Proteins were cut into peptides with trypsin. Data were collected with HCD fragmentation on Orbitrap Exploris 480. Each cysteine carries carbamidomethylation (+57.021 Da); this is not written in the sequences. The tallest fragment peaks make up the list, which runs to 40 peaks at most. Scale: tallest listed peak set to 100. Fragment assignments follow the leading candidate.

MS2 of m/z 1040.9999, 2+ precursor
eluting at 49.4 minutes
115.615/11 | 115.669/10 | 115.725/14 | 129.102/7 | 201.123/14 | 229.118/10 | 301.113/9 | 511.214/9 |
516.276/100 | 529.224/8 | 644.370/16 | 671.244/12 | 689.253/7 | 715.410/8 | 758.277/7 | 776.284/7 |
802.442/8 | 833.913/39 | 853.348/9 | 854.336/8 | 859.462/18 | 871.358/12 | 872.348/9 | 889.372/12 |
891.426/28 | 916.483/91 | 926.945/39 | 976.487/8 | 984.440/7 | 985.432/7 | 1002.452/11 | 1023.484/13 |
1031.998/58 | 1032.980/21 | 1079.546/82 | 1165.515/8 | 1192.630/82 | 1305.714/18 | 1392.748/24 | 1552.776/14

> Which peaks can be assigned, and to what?
mz,ion
516.276,y5
644.370,y6 +K
715.410,y7 +A
802.442,y8 +S
859.462,y9 +G
916.483,y10 +G
1079.546,y11 +Y
1192.630,y12 +L
1305.714,y13 +I
1392.748,y14 +S
1552.776,y15 +C
833.913,y16^2+ +N
891.426,y17^2+ +D
926.945,y18^2+ +A
976.487,y19^2+ +V
229.118,b2 +EV
529.224,b5 +ADN
689.253,b6 +C
776.284,b7 +S
889.372,b8 +I
1002.452,b9 +L
1165.515,b10 +Y
129.102,y1-H2O
511.214,b5-H2O
671.244,b6-H2O
758.277,b7-H2O
871.358,b8-H2O
872.348,b8-NH3
984.440,b9-H2O
985.432,b9-NH3
201.123,a2
1031.998,prec-H2O^2+
301.113,int. ADN

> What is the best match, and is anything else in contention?
1) EVADNCSILYGGSAKPSNAK	0.99

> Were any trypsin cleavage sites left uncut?
No.

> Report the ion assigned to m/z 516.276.
mz=516.276; ion=y5; description=the last 5 residues (PSNAK), charge 1+